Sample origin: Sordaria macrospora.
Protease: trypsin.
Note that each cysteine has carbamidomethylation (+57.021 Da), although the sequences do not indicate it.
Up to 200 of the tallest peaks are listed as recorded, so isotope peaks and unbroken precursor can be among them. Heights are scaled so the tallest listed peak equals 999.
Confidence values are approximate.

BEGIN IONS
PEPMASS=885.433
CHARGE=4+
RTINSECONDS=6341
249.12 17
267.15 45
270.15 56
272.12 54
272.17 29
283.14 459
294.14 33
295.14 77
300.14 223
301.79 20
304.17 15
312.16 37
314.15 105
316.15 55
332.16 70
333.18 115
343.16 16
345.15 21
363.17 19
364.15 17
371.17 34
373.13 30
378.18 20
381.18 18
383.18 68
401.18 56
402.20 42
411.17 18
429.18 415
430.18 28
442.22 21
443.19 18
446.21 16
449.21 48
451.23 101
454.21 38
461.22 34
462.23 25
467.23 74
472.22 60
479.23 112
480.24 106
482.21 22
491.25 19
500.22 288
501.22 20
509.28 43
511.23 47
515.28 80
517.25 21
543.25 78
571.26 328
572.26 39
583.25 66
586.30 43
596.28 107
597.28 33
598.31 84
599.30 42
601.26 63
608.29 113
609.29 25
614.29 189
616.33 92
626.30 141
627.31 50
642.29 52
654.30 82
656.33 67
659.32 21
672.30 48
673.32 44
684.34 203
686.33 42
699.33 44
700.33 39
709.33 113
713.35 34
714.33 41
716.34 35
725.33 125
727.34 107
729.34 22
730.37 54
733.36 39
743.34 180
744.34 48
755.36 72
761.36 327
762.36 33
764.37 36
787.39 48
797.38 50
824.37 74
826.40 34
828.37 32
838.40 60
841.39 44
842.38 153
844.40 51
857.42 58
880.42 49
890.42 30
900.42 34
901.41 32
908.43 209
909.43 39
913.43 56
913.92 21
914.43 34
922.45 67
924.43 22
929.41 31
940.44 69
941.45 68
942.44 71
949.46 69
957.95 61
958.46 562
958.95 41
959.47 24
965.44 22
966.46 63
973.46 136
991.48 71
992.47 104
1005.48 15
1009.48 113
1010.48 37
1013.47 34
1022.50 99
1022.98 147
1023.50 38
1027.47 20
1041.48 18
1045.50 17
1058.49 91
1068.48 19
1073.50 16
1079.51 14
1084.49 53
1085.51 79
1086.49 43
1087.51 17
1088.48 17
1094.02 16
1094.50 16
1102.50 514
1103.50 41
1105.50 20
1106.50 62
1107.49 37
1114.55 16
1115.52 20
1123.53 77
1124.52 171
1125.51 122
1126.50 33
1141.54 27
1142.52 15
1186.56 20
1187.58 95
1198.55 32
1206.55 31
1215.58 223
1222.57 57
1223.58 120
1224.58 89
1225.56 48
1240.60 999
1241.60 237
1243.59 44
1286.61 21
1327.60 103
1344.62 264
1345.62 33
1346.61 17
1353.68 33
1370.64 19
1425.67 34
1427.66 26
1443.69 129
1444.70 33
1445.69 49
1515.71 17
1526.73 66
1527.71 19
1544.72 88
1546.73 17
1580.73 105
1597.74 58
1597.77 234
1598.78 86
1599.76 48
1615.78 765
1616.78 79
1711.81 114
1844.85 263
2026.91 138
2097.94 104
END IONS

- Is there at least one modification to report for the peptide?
  No, nothing to report.

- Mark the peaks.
  333.18: y(3) +TNV | 480.24: y(4) +F | 958.46: y(8) | 1240.60: y(11) +PGQ | 1353.68: y(12) +L | 402.20: b(4) | 515.28: b(5) +L | 616.33: b(6) +T | 730.37: b(7) +N | 787.39: b(8) +G | 844.40: b(9) +G | 973.46: b(10) +E | 1102.50: b(11) +E | 1215.58: b(12) +I | 608.29: b(12)^2 | 1344.62: b(13) +E | 1443.69: b(14) +V | 1544.72: b(15) +T | 1615.78: b(16) +A | 922.45: b(18)^2 +PM | 957.95: b(19)^2 +A | 316.15: y(3)-17 | 462.23: y(4)-18 | 940.44: y(8)-18 | 1222.57: y(11)-18 | 1223.58: y(11)-17 | 270.15: b(3)-17 | 598.31: b(6)-18 | 599.30: b(6)-17 | 713.35: b(7)-17 | 826.40: b(9)-18 | 1084.49: b(11)-18 | 1198.55: b(12)-17 | 1327.60: b(13)-17 | 1425.67: b(14)-18 | 1526.73: b(15)-18 | 764.37: b(15)-17^2 | 1597.77: b(16)-18 | 913.43: b(18)-18^2 | 949.46: b(19)-17^2 | 2026.91: b(20)-17 | 1013.47: b(20)-18^2 | 2097.94: b(21)-17 | 1141.54: b(23)-17^2 | 249.12: FT internal | 267.15: FF-28 internal | 272.12: AEA internal | 283.14: PGQ internal | 295.14: FF internal | 300.14: APM internal | 314.15: PSF-18 internal | 332.16: PSF internal | 343.16: AEAA internal | 345.15: FTN-18 internal | 363.17: FTN internal | 371.17: APMA internal | 373.13: GGEE internal | 401.18: TAPM internal | 429.18: PMAE internal | 467.23: PGQPS internal | 479.23: PSFF internal | 500.22: PMAEA internal | 501.22: EEIE internal | 571.26: PMAEAA internal | 614.29: PGQPSF internal | 626.30: PSFFF internal | 727.34: PSFFFT internal | 430.18: PMAE internal 13C | 572.26: PMAEAA internal 13C | 941.45: y(8)-18 13C | 959.47: y(8) 13C | 1103.50: b(11) 13C | 1241.60: y(11) 13C | 1345.62: b(13) 13C | 1444.70: b(14) 13C | 1445.69: b(14) 13C2 | 1598.78: b(16)-18 13C | 1616.78: b(16) 13C

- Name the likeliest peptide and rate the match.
  1. TGKDLTNGGEEIEVTAPMAEAALPGQPSFFFTNV [firm]

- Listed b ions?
  b4, b5, b6, b7, b8, b9, b10, b11, b12, b13, b14, b15, b16, b18 and b19.

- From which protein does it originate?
  leucine--tRNA ligase (SMACR_08166, A0A8S8ZKG9), residues 1092 to 1125.